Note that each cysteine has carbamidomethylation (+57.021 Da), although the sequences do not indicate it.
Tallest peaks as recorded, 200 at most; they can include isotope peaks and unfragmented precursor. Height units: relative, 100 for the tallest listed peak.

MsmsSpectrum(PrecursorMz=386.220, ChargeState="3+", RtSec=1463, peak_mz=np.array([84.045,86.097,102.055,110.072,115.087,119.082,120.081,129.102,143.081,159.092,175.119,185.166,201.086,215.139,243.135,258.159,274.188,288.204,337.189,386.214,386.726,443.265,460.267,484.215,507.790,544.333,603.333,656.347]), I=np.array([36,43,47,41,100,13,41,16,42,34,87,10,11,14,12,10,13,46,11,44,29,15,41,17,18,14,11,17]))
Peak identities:
y1 +R	175.119
y5	544.333
y6++ +E	337.189
y8++ +LV	443.265
y9++ +E	507.790
b2 +AA	143.081
y6-NH3	656.347
a2	115.087
int. AE	201.086
int. EL-CO	215.139
int. EL	243.135
imm. E-H2O	84.045
imm. L/I	86.097
imm. E	102.055
Top hit: AAELVEGGVRR
Confidence: 98%
Mods: none; Formula: C48H85N17O16; Calculated monoisotopic mass: 1155.6360 Da; Intensity explained: 56%; Backbone bonds with an ion: 5 of 10; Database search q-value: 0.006; Precursor neutral mass: 1155.638 Da; Stretches of unproven order: L4-V5, G7-R10

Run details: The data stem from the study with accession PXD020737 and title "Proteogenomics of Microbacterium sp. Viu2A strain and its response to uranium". The sample analysed here came from Microbacterium sp. Sample conditions: strain: Viu2A. Protease: trypsin. Instrument used: Q Exactive HF.